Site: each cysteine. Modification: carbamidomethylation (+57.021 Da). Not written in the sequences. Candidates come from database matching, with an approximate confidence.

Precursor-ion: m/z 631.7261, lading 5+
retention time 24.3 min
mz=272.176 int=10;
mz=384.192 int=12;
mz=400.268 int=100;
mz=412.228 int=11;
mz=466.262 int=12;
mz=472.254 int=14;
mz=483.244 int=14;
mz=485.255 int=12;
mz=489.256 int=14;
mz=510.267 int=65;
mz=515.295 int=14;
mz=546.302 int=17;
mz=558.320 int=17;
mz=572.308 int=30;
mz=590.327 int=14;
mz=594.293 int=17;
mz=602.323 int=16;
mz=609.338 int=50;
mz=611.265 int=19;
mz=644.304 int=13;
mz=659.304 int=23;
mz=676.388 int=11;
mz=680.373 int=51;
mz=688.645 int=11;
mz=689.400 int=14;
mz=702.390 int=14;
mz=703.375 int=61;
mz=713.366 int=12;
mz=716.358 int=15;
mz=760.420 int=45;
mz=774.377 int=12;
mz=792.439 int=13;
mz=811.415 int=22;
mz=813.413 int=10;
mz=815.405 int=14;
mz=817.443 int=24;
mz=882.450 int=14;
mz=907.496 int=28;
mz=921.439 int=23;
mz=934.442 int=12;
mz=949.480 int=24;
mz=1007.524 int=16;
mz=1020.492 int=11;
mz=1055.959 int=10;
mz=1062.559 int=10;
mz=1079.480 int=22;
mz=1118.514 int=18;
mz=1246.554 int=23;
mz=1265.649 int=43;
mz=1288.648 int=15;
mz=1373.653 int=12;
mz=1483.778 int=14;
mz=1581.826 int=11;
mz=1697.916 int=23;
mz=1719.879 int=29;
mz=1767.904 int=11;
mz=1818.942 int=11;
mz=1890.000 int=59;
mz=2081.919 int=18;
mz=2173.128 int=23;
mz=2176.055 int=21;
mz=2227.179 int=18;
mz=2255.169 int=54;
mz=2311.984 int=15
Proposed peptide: FLQEQGHRAEATTLHVAPQGTAMAVSTFR
Estimated confidence: high, 90%
Lower-ranked matches: -
Modified residues: none | Theoretical neutral mass: 3153.5778 Da | Precursor mass error: +5.2 ppm | Matched intensity: 26% | Bonds covered: 8 of 28 | Taxon: Homo sapiens | Measured neutral mass: 3153.594 Da | Residues whose order the peaks leave open: F1-H15, P18-T21, S26-R29
Annotated peaks: 510.267 = y4, 2255.169 = b21-H2O, 680.373 = y6, 609.338 = y5, 1265.649 = y12, 1719.879 = b15, 811.415 = y7, 483.244 = y9-H2O++, 882.450 = y8, 384.192 = int PQGT, 1818.942 = b16

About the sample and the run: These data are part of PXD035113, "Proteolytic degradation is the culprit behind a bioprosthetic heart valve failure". organism=Homo sapiens. Protein digestion was performed with trypsin. Note that the instrument was maXis.